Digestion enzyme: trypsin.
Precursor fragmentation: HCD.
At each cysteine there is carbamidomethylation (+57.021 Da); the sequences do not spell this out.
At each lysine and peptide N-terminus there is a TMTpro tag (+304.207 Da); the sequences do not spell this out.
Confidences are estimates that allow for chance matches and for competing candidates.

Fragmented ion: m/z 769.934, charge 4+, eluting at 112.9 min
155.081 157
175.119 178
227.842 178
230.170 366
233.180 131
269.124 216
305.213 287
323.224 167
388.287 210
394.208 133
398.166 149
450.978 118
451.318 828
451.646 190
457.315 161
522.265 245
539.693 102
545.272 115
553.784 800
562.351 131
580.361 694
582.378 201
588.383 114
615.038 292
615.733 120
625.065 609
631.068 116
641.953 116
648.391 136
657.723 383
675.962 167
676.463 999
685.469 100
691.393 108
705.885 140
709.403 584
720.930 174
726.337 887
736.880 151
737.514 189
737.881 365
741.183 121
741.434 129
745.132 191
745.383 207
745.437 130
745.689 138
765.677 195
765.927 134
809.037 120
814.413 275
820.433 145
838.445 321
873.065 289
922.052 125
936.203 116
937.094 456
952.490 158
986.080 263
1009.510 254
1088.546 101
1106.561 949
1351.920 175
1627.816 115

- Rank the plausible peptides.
  KLKS(ph)PPAQQPGNEEEK
Estimated probability: 99%

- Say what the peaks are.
  155.081 internal PG, 269.124 internal PGN, 305.213 cleaved tag, 394.208 internal PPAQ, 398.166 internal PGNE, 451.318 y(1), 522.265 internal PPAQQ, 545.272 y(7)-NH3++, 553.784 y(7)++, 562.351 y(2)-H2O, 580.361 y(2), 615.038 b(8)+++, 641.953 b(3)++, 657.723 b(9)+++, 676.463 b(4)-H3PO4++, 691.393 y(3)-H2O, 709.403 y(3), 737.514 b(1), 745.437 prec-H3PO4++++, 745.689 prec-H3PO4++++ M+1, 765.677 prec-NH3++++, 765.927 prec-NH3++++ M+1, 809.037 b(7)-H3PO4++, 814.413 y(12)++, 820.433 y(4)-H2O, 838.445 y(4), 873.065 b(8)-H3PO4++, 922.052 b(8)++, 937.094 b(9)-H3PO4++, 952.490 y(5), 986.080 b(9)++, 1009.510 y(6), 1088.546 y(7)-H2O, 1106.561 y(7), 1351.920 b(4)-H3PO4, 1627.816 y(12)

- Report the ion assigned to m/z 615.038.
  The peak at m/z 615.038 belongs to b(8)+++, i.e. the first 8 residues (KLKSPPAQ), charge 3+.

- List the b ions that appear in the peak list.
  b1, b3, b8 and b9.